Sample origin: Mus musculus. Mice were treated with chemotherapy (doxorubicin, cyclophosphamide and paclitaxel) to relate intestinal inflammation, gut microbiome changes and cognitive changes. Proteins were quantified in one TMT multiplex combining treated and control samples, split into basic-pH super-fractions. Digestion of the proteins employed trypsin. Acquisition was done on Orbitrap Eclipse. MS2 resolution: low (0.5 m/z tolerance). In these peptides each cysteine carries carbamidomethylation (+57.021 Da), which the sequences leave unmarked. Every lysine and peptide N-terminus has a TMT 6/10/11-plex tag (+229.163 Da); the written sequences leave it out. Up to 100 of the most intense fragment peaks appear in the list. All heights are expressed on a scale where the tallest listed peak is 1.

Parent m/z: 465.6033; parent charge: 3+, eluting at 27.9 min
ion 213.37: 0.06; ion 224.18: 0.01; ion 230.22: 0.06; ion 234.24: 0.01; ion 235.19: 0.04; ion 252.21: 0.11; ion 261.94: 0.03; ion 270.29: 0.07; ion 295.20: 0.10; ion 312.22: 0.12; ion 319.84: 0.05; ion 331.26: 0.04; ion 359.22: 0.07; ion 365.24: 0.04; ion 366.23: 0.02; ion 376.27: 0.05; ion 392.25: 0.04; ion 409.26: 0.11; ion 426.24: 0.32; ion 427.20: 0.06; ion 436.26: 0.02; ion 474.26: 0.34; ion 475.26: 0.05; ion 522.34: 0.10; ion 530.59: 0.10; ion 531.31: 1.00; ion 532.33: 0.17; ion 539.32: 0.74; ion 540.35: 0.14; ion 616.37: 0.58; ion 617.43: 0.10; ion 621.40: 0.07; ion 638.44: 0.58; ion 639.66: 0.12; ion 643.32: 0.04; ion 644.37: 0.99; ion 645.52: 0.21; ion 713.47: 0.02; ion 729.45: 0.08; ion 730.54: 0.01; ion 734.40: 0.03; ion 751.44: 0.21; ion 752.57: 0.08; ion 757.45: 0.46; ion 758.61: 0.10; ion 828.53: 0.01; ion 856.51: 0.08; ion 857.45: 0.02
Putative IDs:
* EDGILVLNHR (99%)
Monoisotopic mass: 1393.7881 Da
Mass error: +0.0 ppm
Matched intensity: 88%
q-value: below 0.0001
Source protein: Protein disulfide-isomerase A2 (Pdia2, D3Z6P0)
Fragment assignments: 270.29 (y4 2+), 295.20 (y2-NH3), 312.22 (y2), 319.84 (y5 2+), 331.26 (a1), 359.22 (b1), 376.27 (y6 2+), 409.26 (y3-NH3), 426.24 (y3), 427.20 (y3 iso1), 474.26 (b2), 475.26 (b2 iso1), 522.34 (y4-NH3), 531.31 (b3), 532.33 (b3 iso1), 539.32 (y4), 540.35 (y4 iso1), 616.37 (a4), 621.40 (y5-NH3), 638.44 (y5), 644.37 (b4), 645.52 (b4 iso1), 734.40 (y6-NH3), 751.44 (y6), 752.57 (y6 iso1), 757.45 (b5), 758.61 (b5 iso1), 856.51 (b6), 857.45 (b6 iso1)